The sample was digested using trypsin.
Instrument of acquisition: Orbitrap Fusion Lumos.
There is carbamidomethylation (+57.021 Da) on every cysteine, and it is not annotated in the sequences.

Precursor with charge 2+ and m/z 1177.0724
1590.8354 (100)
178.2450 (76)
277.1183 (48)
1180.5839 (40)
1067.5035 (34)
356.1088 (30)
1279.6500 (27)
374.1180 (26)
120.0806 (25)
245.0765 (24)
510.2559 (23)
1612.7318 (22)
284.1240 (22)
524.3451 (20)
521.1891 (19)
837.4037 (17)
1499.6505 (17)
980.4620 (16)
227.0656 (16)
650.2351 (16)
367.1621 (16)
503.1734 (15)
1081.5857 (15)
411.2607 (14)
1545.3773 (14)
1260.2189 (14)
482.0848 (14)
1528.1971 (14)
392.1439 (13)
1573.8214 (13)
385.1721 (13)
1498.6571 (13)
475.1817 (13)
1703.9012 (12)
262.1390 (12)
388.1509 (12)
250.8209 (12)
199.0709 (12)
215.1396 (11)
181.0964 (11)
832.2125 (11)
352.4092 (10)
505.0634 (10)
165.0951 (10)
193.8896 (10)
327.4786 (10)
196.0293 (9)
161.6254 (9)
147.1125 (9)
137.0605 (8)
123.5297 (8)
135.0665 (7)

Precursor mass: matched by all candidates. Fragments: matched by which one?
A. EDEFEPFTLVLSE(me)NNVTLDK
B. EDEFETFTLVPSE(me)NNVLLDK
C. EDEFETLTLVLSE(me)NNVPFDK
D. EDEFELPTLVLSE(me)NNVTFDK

Best fit: D
Ion types: b and y; matched: 7 for A, 7 for B, 7 for C and 14 for D.

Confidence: fairly confident
Labelled peaks: 120.08 = immonium F; 147.11 = y1; 215.14 = int TL; 227.07 = b2-H2O; 245.08 = b2; 262.14 = y2; 277.12 = int EF; 356.11 = b3-H2O; 374.12 = b3; 392.14 = int DEF; 411.26 = int PTLV; 503.17 = b4-H2O; 510.26 = y4; 521.19 = b4; 524.35 = int PTLVL; 650.24 = b5; 837.40 = y7; 980.46 = y8; 1067.50 = y9; 1180.58 = y10; 1279.65 = y11; 1573.82 = y14-NH3; 1590.84 = y14; 1703.90 = y15